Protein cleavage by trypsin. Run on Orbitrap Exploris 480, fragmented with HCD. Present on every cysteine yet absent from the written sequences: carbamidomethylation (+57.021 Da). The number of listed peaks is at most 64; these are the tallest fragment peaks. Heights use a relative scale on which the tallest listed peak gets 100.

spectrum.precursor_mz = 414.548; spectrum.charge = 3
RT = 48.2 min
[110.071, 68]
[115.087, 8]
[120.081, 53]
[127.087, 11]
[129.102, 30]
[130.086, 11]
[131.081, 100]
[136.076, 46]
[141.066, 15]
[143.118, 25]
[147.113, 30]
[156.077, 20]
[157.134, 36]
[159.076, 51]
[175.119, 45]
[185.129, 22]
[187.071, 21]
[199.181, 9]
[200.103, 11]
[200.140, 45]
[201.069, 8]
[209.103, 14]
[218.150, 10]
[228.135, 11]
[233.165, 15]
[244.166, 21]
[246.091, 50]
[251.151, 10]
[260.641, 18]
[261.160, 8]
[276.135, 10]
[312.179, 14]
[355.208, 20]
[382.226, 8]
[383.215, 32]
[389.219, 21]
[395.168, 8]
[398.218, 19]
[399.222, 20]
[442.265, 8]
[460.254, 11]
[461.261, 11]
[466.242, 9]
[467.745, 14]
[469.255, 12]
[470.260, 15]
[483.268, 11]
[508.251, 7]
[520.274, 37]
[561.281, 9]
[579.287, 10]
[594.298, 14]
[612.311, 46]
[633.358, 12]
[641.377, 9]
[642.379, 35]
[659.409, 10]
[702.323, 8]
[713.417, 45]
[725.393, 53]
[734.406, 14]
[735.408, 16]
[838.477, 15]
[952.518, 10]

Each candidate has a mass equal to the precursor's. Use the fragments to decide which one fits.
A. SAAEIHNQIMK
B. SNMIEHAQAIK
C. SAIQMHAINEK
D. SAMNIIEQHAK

Candidate D, SAMNIIEQHAK.

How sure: 0.99
Labelled peaks: 131.081 a2 | 110.071 Imm-H | 725.393 y6 | 159.076 b2 | 612.311 y5 | 200.140 y2-H2O | 129.102 y1-H2O | 147.113 y1 | 355.208 y3 | 141.066 b2-H2O | 470.260 int(NIIE) | 838.477 y7 | 594.298 y5-H2O | 483.268 y4 | 130.086 y1-NH3 | 218.150 y2 | 952.518 y8 | 466.242 y4-NH3 | 395.168 int(EQH) | 508.251 int(IEQH)